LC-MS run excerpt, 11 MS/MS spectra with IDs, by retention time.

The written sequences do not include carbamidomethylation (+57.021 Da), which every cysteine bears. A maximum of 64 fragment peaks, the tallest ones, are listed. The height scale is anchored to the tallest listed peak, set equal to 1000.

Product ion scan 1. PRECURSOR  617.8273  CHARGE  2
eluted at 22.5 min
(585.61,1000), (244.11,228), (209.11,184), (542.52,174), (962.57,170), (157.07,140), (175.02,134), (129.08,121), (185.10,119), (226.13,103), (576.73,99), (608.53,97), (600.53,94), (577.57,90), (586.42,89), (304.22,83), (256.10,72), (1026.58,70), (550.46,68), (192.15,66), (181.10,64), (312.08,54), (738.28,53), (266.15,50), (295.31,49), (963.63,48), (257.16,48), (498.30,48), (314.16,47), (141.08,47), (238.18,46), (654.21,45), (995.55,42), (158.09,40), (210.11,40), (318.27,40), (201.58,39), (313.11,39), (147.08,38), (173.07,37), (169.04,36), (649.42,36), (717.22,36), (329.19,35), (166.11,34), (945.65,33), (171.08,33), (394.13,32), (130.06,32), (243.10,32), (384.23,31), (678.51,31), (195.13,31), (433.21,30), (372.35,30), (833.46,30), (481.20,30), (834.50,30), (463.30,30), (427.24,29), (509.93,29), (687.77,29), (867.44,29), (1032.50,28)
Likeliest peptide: AHGAGVIAM(ox)VHR
Certainty: 90%
Explained peaks: y1-H2O (157.07), y1 (175.02), a2 (181.10), b2 (209.11), a3 (238.18), b3 (266.15), y2 (312.08), a8 (649.42), y10 (1026.58), a11 (1032.50)

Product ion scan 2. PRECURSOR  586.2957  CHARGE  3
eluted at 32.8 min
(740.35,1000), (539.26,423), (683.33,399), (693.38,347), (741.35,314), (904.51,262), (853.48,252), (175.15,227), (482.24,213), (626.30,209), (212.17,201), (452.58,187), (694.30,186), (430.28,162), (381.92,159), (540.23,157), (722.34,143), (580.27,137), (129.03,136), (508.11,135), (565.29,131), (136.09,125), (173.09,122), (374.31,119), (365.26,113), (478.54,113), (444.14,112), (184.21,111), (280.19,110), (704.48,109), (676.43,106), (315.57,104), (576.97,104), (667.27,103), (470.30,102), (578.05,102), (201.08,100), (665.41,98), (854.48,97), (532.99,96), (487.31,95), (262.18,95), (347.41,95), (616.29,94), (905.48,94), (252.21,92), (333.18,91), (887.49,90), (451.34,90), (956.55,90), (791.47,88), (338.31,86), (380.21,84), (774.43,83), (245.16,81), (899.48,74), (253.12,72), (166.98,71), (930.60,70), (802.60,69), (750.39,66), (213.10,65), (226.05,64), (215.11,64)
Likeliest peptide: LSIHNQPNLGGSGGYSR
Certainty: 99%
Explained peaks: immonium Y (136.09), a2 (173.09), y1 (175.15), b2 (201.08), b4^2+ (226.05), y2-NH3 (245.16), y2 (262.18), b6^2+ (347.41), b4 (451.34), y4 (482.24), y11^2+ (532.99), y5 (539.26), y5 M+1 (540.23), b5 (565.29), y6 (626.30), a6 or y7-H2O (665.41), y7 (683.33), b6 (693.38), b6 M+1 (694.30), y14^2+ or y8-H2O (722.34), y8 (740.35), y8 M+1 (741.35), y9 (853.48), y9 M+1 (854.48), b8 (904.51), b8 M+1 (905.48)

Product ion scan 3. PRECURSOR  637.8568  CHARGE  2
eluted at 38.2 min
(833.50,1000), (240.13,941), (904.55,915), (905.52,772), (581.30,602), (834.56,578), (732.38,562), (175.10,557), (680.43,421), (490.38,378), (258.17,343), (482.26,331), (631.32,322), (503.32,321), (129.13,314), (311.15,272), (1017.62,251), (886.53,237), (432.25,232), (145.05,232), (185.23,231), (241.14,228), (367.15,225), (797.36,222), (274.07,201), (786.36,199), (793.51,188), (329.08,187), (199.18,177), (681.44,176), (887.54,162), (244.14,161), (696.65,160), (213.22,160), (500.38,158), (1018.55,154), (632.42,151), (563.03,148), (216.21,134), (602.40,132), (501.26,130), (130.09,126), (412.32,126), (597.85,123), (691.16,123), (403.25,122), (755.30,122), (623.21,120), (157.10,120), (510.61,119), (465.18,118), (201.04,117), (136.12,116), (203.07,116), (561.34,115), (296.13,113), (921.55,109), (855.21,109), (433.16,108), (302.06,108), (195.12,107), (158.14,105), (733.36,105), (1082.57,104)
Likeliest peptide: GSLLATTQAGTVR
Certainty: 99%
Explained peaks: b2 (145.05), y1-H2O (157.10), y1 (175.10), b3-H2O (240.13), b3 (258.17), y2 (274.07), y4 (432.25), y5 (503.32), y6 (631.32), y6 M+1 (632.42), y7 (732.38), y7 M+1 (733.36), b8-NH3 (755.30), y8 (833.50), y8 M+1 (834.56), y9 (904.55), y10 (1017.62), y10 M+1 (1018.55), b12-H2O (1082.57)

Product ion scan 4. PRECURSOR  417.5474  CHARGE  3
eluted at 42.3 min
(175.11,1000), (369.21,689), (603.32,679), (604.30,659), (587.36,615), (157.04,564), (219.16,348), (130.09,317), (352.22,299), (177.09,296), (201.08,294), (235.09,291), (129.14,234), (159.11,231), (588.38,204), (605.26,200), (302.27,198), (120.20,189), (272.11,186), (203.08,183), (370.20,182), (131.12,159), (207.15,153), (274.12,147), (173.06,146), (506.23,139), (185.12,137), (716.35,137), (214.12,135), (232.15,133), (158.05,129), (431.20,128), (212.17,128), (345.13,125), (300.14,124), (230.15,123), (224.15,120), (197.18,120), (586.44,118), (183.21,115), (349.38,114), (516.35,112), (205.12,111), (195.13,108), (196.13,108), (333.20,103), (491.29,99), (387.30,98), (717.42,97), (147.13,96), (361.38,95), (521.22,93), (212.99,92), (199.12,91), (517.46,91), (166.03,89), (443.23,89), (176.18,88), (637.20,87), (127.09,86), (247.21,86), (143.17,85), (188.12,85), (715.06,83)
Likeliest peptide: SDGFQLPHPPR
Certainty: 99%
Explained peaks: immonium F (120.20), y1-H2O (157.04), y1 (175.11), b2 (203.08), y2 (272.11), y5^2+ (302.27), y3-NH3 (352.22), y3 (369.21), y3 M+1 (370.20), y4 (506.23), y5 (603.32), y6 (716.35)

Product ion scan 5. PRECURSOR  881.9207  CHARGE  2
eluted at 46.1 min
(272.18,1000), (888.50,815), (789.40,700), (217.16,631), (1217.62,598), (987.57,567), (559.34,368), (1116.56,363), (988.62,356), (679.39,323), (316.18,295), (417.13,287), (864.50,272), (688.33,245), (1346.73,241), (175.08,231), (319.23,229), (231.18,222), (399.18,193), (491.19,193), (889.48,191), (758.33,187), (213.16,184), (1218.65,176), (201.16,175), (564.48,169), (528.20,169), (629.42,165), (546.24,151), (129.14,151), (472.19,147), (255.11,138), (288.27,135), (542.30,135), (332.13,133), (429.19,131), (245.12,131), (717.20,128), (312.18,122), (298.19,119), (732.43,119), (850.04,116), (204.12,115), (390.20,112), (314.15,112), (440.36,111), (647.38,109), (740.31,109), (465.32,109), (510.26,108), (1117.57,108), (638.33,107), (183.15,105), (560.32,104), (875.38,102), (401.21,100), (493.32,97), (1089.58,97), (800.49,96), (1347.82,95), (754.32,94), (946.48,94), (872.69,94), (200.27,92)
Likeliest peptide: TDVTETEVVTESAEPR
Certainty: 99%
Explained peaks: y1 (175.08), b2 (217.16), y2 (272.18), a3 (288.27), b3-H2O (298.19), b3 (316.18), b4-H2O (399.18), y3 (401.21), b4 (417.13), y4 (472.19), b5-H2O (528.20), y5-NH3 (542.30), b5 (546.24), y5 (559.34), y5 M+1 (560.32), b6 (647.38), y6 (688.33), b7-H2O (758.33), y7 (789.40), b8 (875.38), y8 (888.50), y8 M+1 (889.48), a9 (946.48), y9 (987.57), y9 M+1 (988.62), y10 (1116.56), y10 M+1 (1117.57), y11 (1217.62), y11 M+1 (1218.65), y12 (1346.73), y12 M+1 (1347.82)

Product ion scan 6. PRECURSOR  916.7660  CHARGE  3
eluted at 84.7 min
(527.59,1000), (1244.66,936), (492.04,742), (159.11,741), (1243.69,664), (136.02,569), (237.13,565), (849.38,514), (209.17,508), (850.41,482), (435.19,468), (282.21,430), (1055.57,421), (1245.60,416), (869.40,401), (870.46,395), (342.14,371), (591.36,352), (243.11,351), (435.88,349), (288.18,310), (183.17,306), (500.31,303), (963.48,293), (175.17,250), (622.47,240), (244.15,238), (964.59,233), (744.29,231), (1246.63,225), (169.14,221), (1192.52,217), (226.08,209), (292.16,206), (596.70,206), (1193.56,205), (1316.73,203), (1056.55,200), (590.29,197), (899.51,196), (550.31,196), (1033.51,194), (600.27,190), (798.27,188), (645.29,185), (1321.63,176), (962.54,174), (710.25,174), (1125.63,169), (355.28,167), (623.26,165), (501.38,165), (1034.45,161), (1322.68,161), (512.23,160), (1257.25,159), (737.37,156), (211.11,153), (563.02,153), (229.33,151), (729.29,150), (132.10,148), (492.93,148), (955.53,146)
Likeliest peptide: HVEAIDAYWVTAAEHGMNASTFTAR
Certainty: 90%
Explained peaks: immonium Y (136.02), immonium W (159.11), y1 (175.17), a2 (209.17), b2 (237.13), b5 (550.31), b8 (899.51), y10 (1055.57), y10 M+1 (1056.55), y11 (1192.52), y11 M+1 (1193.56), y12 (1321.63), y12 M+1 (1322.68)

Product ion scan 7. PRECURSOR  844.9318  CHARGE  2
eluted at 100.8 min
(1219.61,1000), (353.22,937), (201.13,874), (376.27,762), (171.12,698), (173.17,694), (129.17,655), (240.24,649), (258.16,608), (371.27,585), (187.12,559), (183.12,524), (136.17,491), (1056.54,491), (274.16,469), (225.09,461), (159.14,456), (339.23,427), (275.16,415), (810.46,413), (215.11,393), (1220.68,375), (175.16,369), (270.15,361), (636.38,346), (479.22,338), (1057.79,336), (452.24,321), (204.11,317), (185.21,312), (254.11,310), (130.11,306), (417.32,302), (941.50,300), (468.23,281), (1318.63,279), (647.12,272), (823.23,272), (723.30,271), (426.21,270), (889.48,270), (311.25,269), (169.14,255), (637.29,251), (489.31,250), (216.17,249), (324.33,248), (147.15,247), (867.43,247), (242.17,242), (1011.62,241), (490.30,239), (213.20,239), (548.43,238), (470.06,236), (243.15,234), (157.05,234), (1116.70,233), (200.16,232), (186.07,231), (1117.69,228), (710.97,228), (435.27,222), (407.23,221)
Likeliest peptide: IGVTVYDMSSFITAGK
Certainty: 99%
Explained peaks: immonium Y (136.17), y1 (147.15), b2 (171.12), y2 (204.11), a3 (242.17), b3 (270.15), b4-H2O (353.22), b4 (371.27), y4 (376.27), b5-H2O (452.24), y5 (489.31), y6 (636.38), y7 (723.30), y8 (810.46), y9 (941.50), y10 (1056.54), y11 (1219.61), y11 M+1 (1220.68), y12 (1318.63)

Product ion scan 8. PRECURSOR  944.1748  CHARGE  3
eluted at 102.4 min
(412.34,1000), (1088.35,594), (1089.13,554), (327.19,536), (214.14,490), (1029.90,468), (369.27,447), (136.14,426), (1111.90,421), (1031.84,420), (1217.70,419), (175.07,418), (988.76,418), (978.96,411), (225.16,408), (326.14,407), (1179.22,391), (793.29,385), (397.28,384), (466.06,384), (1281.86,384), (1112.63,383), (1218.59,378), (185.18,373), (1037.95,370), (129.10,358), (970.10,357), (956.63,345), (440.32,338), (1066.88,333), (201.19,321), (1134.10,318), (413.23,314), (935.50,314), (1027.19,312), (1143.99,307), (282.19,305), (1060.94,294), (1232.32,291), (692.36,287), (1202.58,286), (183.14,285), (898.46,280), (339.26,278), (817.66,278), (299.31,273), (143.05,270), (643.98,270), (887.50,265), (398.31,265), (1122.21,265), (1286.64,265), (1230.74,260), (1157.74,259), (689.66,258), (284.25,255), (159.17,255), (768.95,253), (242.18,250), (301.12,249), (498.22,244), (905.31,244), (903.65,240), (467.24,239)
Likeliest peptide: TDRPAILYVAEGGAVTDISWKELLGR
Certainty: 90%
Explained peaks: immonium Y (136.14), immonium W (159.17), y1 (175.07), b8^2+ (466.06), b12^2+ (643.98), y8 (988.76), b9 (1029.90), b12 (1286.64)

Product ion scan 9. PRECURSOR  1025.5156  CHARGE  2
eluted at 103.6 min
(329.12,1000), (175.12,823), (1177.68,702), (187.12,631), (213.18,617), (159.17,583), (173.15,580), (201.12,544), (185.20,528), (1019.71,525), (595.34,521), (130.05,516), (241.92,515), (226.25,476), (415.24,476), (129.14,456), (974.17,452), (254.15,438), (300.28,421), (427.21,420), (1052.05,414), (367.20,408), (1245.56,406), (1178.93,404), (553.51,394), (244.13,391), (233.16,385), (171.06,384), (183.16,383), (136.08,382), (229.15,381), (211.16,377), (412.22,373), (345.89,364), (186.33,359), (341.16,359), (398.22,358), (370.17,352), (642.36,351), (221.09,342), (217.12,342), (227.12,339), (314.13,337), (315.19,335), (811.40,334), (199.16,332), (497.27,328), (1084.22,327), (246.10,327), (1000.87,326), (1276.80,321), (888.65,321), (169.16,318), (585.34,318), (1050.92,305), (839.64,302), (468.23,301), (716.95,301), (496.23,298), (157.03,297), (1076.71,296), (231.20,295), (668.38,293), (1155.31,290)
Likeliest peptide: NGAGDVIFVSSDGFLLEGPR
Certainty: 90%
Explained peaks: y1-H2O (157.03), y1 (175.12), y2-H2O (254.15), b4 (300.28), y3 (329.12), b5-NH3 (398.22), b5 (415.24), b6-H2O (496.23), b6-NH3 (497.27), y8 (888.65), y11 (1177.68), y12 (1276.80)

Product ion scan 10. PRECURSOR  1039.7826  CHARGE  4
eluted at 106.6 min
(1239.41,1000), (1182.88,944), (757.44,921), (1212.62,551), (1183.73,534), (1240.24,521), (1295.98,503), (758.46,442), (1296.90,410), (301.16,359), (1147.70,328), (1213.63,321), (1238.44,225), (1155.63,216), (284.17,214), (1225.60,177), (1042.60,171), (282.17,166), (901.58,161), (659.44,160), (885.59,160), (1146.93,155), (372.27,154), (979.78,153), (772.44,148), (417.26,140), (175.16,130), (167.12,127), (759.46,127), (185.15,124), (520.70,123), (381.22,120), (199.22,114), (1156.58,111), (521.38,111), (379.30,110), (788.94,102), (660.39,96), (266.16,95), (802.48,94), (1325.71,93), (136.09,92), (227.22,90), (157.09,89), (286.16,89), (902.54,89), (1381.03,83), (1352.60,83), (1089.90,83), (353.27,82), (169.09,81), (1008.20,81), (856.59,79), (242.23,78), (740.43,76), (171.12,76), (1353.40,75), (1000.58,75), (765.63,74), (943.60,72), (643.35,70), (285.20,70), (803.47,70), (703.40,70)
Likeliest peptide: YHATGELLSDETIEELRGYDAILLGAIGDPSVPSGVLER
Certainty: 99%
Explained peaks: immonium Y (136.09), y1-H2O (157.09), y1 (175.16), y2-H2O (286.16), b2 (301.16), b3 (372.27), y7^2+ (379.30), y3 (417.26), y6-NH3 (643.35), b12^2+ or b6 (659.44), y6 (660.39), y7-NH3 (740.43), y7 (757.44), y7 M+1 (758.46), b7 (772.44), b21^3+ (788.94), y8 (856.59), b8 (885.59), b16^2+ (901.58), y9 (943.60), b17^2+ (979.78), b18^2+ (1008.20), b19^2+ (1089.90), b20^2+ (1146.93), y11 (1155.63), y11 M+1 (1156.58), b21^2+ (1182.88), y12 (1212.62), y12 M+1 (1213.63), b22^2+ (1239.41), b23^2+ (1295.98), y13 (1325.71), b24^2+ (1352.60), b25^2+ (1381.03)

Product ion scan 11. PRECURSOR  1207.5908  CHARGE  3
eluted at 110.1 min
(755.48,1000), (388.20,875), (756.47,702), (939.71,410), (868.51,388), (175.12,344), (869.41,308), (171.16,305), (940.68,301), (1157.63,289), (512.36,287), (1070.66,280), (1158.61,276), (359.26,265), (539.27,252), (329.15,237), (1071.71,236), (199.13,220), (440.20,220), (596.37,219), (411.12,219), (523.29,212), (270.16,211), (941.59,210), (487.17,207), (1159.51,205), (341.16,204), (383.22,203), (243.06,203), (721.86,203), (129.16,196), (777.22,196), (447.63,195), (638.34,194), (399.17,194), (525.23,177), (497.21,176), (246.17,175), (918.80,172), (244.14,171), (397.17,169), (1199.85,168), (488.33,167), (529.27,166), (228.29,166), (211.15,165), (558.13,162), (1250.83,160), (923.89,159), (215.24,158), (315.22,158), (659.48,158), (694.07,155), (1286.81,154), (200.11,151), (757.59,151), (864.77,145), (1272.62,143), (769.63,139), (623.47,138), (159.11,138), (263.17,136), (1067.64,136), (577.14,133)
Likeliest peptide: ADFDFIDQFIADHAIDVATTEQSMALPAVEIAR
Certainty: 90%
Explained peaks: a2 (159.11), y1 (175.12), y2 (246.17), y3 (359.26), y4 (488.33), b5 (596.37), y7 (755.48), y8 (868.51), y9 (939.71), y9 M+1 (940.68), y10 (1070.66), y10 M+1 (1071.71), y11 (1157.63)

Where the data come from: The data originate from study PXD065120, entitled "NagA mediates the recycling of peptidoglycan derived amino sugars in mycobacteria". Sample source (organism): Mycolicibacterium smegmatis. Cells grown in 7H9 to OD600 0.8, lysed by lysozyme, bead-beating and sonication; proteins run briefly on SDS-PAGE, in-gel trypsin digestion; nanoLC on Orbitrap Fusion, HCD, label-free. Sample details: material: whole cells; medium: Middlebrook 7H9; time: mid-exponential phase (OD600 0.8); genotype: wild type. enzyme=trypsin. Data acquired on Orbitrap Fusion. MS2 resolution: low (0.5 m/z tolerance).